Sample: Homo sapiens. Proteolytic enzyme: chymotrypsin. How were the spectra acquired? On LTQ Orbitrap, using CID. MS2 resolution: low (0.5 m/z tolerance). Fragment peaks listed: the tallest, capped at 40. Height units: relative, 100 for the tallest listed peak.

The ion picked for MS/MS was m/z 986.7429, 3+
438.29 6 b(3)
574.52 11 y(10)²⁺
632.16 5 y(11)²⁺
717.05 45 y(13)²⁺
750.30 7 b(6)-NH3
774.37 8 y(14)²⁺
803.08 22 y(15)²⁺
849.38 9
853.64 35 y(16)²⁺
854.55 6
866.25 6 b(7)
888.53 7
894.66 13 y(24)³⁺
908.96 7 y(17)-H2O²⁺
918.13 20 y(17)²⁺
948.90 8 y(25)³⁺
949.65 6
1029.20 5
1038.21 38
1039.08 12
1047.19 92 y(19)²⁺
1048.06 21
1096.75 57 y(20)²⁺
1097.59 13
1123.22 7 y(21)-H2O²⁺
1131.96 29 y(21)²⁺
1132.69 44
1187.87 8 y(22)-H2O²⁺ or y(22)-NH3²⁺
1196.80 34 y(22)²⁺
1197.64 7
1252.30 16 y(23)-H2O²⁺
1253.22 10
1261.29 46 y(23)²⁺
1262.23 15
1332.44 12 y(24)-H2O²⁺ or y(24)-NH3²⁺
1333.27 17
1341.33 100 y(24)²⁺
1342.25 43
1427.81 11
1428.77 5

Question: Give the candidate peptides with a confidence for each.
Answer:
1) NYC[Carbamidomethyl]EEAVEEETGDGLDEDSDRAIEGR | firm, 99%

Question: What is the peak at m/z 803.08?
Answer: The peak at m/z 803.08 is y(15)²⁺: the last 15 residues (GDGLDEDSDRAIEGR), charge 2+.

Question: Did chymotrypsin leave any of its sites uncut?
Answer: The peptide has 2, after Y2 and L15.